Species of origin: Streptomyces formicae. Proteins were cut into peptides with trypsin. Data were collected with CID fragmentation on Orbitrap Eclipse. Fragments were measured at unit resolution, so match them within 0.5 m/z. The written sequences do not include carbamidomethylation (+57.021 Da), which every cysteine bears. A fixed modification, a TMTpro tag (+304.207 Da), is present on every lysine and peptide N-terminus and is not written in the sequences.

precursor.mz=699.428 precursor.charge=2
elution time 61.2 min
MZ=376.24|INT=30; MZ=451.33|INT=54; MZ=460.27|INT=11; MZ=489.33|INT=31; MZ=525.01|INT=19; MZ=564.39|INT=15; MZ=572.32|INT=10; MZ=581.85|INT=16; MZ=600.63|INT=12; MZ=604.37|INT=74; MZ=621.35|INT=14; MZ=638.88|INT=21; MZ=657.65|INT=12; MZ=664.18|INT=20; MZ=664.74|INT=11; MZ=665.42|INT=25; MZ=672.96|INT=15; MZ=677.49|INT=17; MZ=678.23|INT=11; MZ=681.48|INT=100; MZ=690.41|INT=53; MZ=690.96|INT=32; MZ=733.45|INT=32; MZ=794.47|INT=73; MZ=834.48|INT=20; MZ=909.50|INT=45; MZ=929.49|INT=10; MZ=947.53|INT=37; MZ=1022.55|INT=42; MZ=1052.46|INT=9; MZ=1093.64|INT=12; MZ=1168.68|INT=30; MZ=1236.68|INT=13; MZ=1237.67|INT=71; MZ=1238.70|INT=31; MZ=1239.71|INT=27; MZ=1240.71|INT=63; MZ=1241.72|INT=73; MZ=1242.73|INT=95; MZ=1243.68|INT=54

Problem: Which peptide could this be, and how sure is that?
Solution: AIDETIK, 99%

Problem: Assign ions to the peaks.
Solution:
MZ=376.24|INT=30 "b1"; MZ=451.33|INT=54 "y1"; MZ=460.27|INT=11 "none"; MZ=489.33|INT=31 "b2"; MZ=525.01|INT=19 "none"; MZ=564.39|INT=15 "y2"; MZ=572.32|INT=10 "none"; MZ=581.85|INT=16 "none"; MZ=600.63|INT=12 "none"; MZ=604.37|INT=74 "b3"; MZ=621.35|INT=14 "none"; MZ=638.88|INT=21 "none"; MZ=657.65|INT=12 "none"; MZ=664.18|INT=20 "none"; MZ=664.74|INT=11 "none"; MZ=665.42|INT=25 "y3"; MZ=672.96|INT=15 "none"; MZ=677.49|INT=17 "none"; MZ=678.23|INT=11 "none"; MZ=681.48|INT=100 "none"; MZ=690.41|INT=53 "precursor-H2O(2+)"; MZ=690.96|INT=32 "none"; MZ=733.45|INT=32 "b4"; MZ=794.47|INT=73 "y4"; MZ=834.48|INT=20 "b5"; MZ=909.50|INT=45 "y5"; MZ=929.49|INT=10 "b6-H2O"; MZ=947.53|INT=37 "b6"; MZ=1022.55|INT=42 "y6"; MZ=1052.46|INT=9 "none"; MZ=1093.64|INT=12 "none"; MZ=1168.68|INT=30 "none"; MZ=1236.68|INT=13 "none"; MZ=1237.67|INT=71 "none"; MZ=1238.70|INT=31 "none"; MZ=1239.71|INT=27 "none"; MZ=1240.71|INT=63 "none"; MZ=1241.72|INT=73 "none"; MZ=1242.73|INT=95 "none"; MZ=1243.68|INT=54 "none"

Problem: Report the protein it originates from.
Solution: Small ribosomal subunit protein bS1 (KY5_1952c, A0A291Q595), residues 28 to 34; number of other genes with the same peptide: 1.

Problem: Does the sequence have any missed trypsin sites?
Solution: Missed sites: 0.